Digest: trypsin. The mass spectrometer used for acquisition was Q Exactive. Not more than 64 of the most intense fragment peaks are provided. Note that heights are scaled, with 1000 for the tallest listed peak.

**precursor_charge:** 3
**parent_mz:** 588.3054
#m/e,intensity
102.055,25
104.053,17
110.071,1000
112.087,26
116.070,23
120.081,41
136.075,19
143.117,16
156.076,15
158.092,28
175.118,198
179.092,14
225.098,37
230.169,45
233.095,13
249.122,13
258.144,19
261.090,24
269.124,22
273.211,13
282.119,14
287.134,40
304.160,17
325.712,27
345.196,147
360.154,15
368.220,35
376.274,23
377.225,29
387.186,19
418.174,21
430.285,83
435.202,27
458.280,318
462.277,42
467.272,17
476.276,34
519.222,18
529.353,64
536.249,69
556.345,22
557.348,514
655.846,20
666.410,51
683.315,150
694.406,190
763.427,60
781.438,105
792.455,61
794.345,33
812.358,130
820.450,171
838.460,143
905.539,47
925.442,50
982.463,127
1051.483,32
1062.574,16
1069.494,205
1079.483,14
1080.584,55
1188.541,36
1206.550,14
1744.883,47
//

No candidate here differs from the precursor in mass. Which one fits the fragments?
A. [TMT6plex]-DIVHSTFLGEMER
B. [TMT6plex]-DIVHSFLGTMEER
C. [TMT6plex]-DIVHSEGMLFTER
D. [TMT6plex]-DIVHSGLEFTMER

[TMT6plex]-DIVHSGLEFTMER, option D. Count the b and y ions that match: 11 for A, 10 for B, 10 for C and 18 for D.

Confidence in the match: confident
Explained peaks:
102.055 → immonium E
104.053 → immonium M
110.071 → immonium H
112.087 → immonium R-NH3
120.081 → immonium F
158.092 → y1-NH3
175.118 → y1
225.098 → internal-HS
230.169 → whole tag
233.095 → internal-TM
249.122 → internal-FT
258.144 → internal-SGL
261.090 → internal-ME
282.119 → internal-HSG
287.134 → y2-NH3
304.160 → y2
345.196 → b1
387.186 → internal-SGLE
418.174 → y3-NH3
430.285 → a2
435.202 → y3
458.280 → b2
467.272 → b7-H2O(2+)
476.276 → b7(2+)
519.222 → y4-NH3
529.353 → a3
536.249 → y4
557.348 → b3
655.846 → b10-H2O(2+)
666.410 → a4
683.315 → y5
694.406 → b4
763.427 → b5-H2O
781.438 → b5
794.345 → y6-H2O
812.358 → y6
820.450 → b6-H2O
838.460 → b6
925.442 → y7
982.463 → y8
1051.483 → y9-H2O
1062.574 → b8-H2O
1069.494 → y9
1080.584 → b8
1188.541 → y10-H2O
1206.550 → y10